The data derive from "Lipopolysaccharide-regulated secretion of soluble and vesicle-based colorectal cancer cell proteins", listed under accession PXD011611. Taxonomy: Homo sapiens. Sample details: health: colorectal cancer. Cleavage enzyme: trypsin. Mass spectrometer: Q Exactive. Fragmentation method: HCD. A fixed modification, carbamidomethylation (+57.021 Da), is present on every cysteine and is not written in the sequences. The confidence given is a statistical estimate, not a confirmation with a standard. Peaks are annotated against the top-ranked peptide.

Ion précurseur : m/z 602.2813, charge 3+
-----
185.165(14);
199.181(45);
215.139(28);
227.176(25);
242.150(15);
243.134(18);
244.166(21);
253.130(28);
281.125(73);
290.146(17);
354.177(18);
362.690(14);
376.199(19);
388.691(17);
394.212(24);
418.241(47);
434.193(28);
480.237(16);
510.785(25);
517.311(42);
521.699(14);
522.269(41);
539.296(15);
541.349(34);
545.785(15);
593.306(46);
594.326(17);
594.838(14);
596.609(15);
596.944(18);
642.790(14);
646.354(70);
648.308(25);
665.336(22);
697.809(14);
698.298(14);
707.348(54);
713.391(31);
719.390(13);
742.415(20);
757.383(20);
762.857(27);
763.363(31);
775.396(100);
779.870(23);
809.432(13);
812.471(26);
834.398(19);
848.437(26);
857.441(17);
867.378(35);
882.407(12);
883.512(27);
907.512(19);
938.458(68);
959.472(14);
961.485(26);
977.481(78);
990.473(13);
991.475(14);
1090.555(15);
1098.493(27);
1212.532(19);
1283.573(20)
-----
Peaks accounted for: y6 = 775.396, b2 = 281.125, y5 = 646.354, y7 = 938.458, b6 = 707.348, y3 = 418.241, b5 = 593.306, y4 = 517.311, b4 = 522.269, b7 = 867.378, y12++ iso1 = 763.363, a2 = 253.130, b7++ = 434.193, y8 = 1098.493, y12++ = 762.857, b3 = 394.212, y10 = 1283.573, y6-H2O = 757.383, b3-H2O = 376.199, y9 = 1212.532, p-NH3+++ iso1 = 596.944, b6++ = 354.177, y2 = 290.146, internal LQ = 242.150, p-NH3+++ = 596.609, y11-NH3++ = 697.809
First choice: HE[+14.0157]LQANCYEEVKDR [highly likely, 90%]
Modifications: methylation on E2
Formula: C75H117N23O27S
Theoretical neutral mass: 1803.8210 Da
Error: +0.6 ppm
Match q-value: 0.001
Order not fixed by the main ion series: H1-E2, D13-R14